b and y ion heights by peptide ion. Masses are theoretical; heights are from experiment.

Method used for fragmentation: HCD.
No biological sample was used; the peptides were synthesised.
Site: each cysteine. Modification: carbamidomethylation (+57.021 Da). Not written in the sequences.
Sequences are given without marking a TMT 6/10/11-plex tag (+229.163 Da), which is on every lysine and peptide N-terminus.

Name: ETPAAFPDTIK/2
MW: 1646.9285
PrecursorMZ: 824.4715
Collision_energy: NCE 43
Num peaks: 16
359.21 100 b1
376.28 57 y1
460.26 44 b2
489.36 12 y2
557.31 3 b3
590.41 27 y3
628.35 31 b4
645.37 3 y10²⁺
699.39 25 b5
705.43 3 y4
802.49 20 y5
846.46 6 b6
949.56 3 y6
1020.59 2 y7
1058.54 2 b8
1188.68 1 y9

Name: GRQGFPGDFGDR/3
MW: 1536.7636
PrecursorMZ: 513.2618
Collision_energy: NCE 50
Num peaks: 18
175.12 100 y1
222.15 10 b2²⁺
287.19 8 b1
290.15 2 y2
314.69 4 b4²⁺
347.17 4 y3
388.22 5 b5²⁺
436.75 2 b6²⁺
443.29 20 b2
465.26 2 b7²⁺
494.24 38 y4
522.77 11 b8²⁺
571.35 3 b3
609.26 3 y5
628.37 2 b4
666.28 10 y6
763.34 8 y7
967.43 1 y9

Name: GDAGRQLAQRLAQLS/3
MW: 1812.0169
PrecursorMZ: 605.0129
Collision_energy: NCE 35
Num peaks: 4
343.69 50 b5²⁺
402.22 100 b2
499.78 17 b8²⁺
706.41 83 y13²⁺

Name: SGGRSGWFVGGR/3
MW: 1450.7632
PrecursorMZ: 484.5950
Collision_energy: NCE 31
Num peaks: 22
175.12 45 y1
232.14 4 y2
268.15 8 y5²⁺
289.16 54 y3
294.18 53 b4²⁺
317.20 6 b1
337.69 10 b5²⁺
366.20 7 b6²⁺
374.22 4 b2
388.23 72 y4
431.25 12 b3
459.24 16 b7²⁺
532.78 70 b8²⁺
535.30 100 y5
582.31 56 b9²⁺
587.35 9 b4
610.82 51 b10²⁺
639.33 81 b11²⁺
721.38 22 y6
778.40 28 y7
865.43 42 y8
1064.55 7 b8

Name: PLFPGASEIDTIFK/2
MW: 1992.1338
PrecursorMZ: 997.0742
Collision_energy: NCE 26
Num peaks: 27
376.28 15 y1
440.31 30 b2
523.34 15 y2
587.38 100 b3
636.43 4 y3
684.43 2 b4
703.89 4 y11²⁺
737.48 29 y4
741.45 2 b5
777.42 3 y12²⁺
812.49 6 b6
852.50 5 y5
899.52 2 b7
965.59 5 y6
1028.56 5 b8
1094.63 2 y7
1141.65 3 b9
1181.66 5 y8
1252.70 1 y9
1256.67 19 b10
1309.72 4 y10
1357.72 2 b11
1406.77 63 y11
1470.80 5 b12
1553.84 8 y12
1617.87 4 b13
1666.93 1 y13

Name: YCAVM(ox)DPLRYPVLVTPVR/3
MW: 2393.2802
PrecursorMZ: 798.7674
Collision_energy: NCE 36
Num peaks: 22
175.12 15 y1
371.24 3 y3
393.23 6 b1
472.29 2 y4
553.26 4 b2
571.36 2 y5
600.37 2 y10²⁺
624.30 6 b3
676.34 1 b9²⁺
684.44 6 y6
705.43 100 y12²⁺
723.37 7 b4
783.51 1 y7
806.40 3 b11²⁺
855.93 2 b12²⁺
880.56 13 y8
912.47 3 b13²⁺
962.01 2 b14²⁺
985.43 11 b6
1012.53 1 b15²⁺
1043.62 8 y9
1110.59 1 b17²⁺